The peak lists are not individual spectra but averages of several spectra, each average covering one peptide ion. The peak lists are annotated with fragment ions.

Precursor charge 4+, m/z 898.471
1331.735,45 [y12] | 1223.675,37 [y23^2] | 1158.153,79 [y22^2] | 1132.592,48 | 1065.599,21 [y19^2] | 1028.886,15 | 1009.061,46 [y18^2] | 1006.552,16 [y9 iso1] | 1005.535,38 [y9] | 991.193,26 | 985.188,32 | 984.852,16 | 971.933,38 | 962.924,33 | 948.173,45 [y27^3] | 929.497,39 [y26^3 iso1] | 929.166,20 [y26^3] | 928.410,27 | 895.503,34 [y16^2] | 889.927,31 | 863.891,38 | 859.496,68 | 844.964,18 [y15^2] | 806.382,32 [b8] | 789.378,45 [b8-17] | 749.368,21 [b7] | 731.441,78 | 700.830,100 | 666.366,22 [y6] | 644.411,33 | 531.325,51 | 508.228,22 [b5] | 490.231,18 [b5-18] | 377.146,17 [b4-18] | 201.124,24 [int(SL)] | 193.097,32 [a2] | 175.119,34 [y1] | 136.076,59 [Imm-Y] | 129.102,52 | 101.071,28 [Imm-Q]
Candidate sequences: {"GYSSLLQGPNQMGGAINITTQKPTKPLEASLGYR": 0.90}
Calculated mass: 3589.8563 Da; Intensity explained: 54%; Bonds covered: 13 of 33

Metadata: Biological source: Escherichia coli. Ions fragmented via HCD.